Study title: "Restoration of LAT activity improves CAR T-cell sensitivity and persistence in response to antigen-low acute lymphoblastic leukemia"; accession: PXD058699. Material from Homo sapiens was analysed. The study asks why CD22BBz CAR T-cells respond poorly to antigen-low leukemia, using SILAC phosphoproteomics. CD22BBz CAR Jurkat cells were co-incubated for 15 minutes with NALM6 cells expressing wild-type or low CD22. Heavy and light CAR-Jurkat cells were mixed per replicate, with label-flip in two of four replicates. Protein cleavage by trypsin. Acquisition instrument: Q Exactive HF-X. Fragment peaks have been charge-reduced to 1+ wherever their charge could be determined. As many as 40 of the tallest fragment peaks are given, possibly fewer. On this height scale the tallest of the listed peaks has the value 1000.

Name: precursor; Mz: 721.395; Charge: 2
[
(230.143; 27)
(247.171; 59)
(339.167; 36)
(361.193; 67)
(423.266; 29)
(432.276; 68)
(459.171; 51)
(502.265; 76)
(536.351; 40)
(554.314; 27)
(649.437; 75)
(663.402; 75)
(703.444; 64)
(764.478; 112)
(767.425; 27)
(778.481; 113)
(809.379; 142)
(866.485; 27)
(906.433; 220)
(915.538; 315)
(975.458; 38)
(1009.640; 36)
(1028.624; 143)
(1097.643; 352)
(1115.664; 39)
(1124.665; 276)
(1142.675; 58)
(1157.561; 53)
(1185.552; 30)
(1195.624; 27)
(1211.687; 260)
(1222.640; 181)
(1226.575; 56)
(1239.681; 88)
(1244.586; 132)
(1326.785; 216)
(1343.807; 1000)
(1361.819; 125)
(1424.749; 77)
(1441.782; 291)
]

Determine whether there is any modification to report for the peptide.
The answer is yes: a SILAC label on K1, phosphorylation on S3 and a heavy SILAC label on R11.

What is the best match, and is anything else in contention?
{"K(+4.03)NS(+79.97)IHELLLER(+6.02)": 0.99}

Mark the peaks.
230.143: b2-NH3+
247.171: b2+
423.266: y3+
536.351: y4+
649.437: y5+
778.481: y6+
906.433: b7+
915.538: y7+
1028.624: y8+
1097.643: y9-H3PO4+
1195.624: y9+
1211.687: y10-H3PO4+
1441.782: precursor+

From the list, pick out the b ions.
b2 and b7.

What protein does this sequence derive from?
Protein phosphatase Slingshot homolog 2 (SSH2, Q76I76), residues 782 to 792.

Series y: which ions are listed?
y3, y4, y5, y6, y7, y8 and y9.

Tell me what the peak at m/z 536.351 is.
mz=536.351; ion=y4+; description=the last 4 residues (LLER), charge 1+